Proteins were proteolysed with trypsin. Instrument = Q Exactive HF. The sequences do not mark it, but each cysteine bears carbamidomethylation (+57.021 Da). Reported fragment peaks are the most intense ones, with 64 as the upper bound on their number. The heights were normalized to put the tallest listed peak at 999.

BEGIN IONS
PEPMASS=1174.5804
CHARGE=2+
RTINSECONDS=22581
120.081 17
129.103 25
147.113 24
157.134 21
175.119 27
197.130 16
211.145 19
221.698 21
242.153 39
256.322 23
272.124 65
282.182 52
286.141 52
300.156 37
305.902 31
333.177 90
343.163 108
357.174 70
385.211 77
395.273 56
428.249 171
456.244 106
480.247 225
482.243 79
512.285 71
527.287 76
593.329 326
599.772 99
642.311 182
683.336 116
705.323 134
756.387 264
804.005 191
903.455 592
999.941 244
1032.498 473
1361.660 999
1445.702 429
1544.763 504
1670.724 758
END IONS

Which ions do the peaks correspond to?
y1 +K (147.113), y3 +GE (333.177), y4 +F (480.247), y5 +L (593.329), y6 +Y (756.387), y7 +F (903.455), y8 +E (1032.498), y11 +SEL (1361.660), b3 +LAD (300.156), b4 +G (357.174), b5 +V (456.244), b6 +A (527.287), b7 +D (642.311), b14 (1445.702), y1-H2O (129.103), a2 (157.134), a5 (428.249), int DGV (272.124), int VAD (286.141), int ADGV (343.163), int VADV (385.211), imm F (120.081)

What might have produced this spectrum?
1. LADGVADVVM(+15.99)SELEFYLFGEK | confident

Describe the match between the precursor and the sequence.
By calculation the m/z is 1174.5720, which means an error of +7.2 ppm.

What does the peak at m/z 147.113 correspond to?
m/z 147.113, ion y1, the last residue (K), charge 1+.

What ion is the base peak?
Assignment for m/z 1361.660: y11, i.e. the last 11 residues (SELEFYLFGEK), charge 1+.

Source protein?
Dense granule protein DG32 (BN1205_054660, B9Q183, Toxoplasma gondii), residues 86 to 106.